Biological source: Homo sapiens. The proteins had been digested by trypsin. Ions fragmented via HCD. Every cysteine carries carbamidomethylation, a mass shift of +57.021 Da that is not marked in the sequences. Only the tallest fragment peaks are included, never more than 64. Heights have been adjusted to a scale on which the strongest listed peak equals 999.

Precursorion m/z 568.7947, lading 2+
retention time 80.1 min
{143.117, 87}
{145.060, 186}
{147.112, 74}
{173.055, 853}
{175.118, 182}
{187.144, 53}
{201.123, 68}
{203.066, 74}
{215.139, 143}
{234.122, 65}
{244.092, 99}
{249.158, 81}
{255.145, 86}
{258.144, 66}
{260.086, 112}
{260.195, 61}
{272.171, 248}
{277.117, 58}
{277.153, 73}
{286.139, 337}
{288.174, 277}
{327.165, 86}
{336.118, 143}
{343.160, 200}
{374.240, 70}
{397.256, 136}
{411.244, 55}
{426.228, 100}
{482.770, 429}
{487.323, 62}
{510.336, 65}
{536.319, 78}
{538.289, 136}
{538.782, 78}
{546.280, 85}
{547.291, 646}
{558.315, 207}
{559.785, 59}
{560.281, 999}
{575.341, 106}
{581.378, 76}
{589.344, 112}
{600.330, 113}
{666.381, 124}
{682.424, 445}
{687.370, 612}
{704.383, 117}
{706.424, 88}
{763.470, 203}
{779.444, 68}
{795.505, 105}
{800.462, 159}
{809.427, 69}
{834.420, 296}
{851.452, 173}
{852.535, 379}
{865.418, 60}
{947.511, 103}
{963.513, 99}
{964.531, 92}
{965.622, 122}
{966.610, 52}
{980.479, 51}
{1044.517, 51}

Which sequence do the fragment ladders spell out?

The neutral mass is 1135.575 Da for the 2+ precursor at m/z 568.7947.

y ions, from the C-terminus, starting at water plus a proton (19.018):
y1 175.118: +156.100 = R
y2 272.171: +97.053 = P
y4 575.341: +303.170 = possibly F + R (order not shown)
y5 704.383: +129.042 = E
y6 851.452: +147.069 = F
y7 964.531: +113.079 = L/I
Delta mass, final y ion to intact peptide (MH+): 172.05 = possibly D + G (order not shown)

b series read N-terminus first; origin at a proton (1.007):
b ion 173.055: +172.048 = possibly D + G (order not shown)
b ion 286.139: +113.084 = L/I
b ion 865.418: +579.279 = a stretch of undetermined residues
Step from the last b ion to MH+ less water: 253.15 = possibly P + R (order not shown)

So far the sequence reads {172.048}LFE{303.170}PR, with masses in place of the unread parts. Any L could be I.

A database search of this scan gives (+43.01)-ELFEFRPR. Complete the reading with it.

172.048 = (+43.01)-E (calculated 172.048)
303.170 = FR (calculated 303.170)
Total: 1135.577 Da calculated, 1135.575 Da from the precursor.

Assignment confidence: 99%
Peak annotations:
175.118  y1
272.171  y2
575.341  y4
288.174  y4++
704.383  y5
851.452  y6
426.228  y6++
964.531  y7
482.770  y7++
173.055  b1
286.139  b2
865.418  b6
255.145  y2-NH3
411.244  y3-NH3
558.315  y4-NH3
834.420  y6-NH3
947.511  y7-NH3
145.060  a1
258.144  a2
559.785  parent-H2O++
560.281  parent-NH3++
277.117  int. FE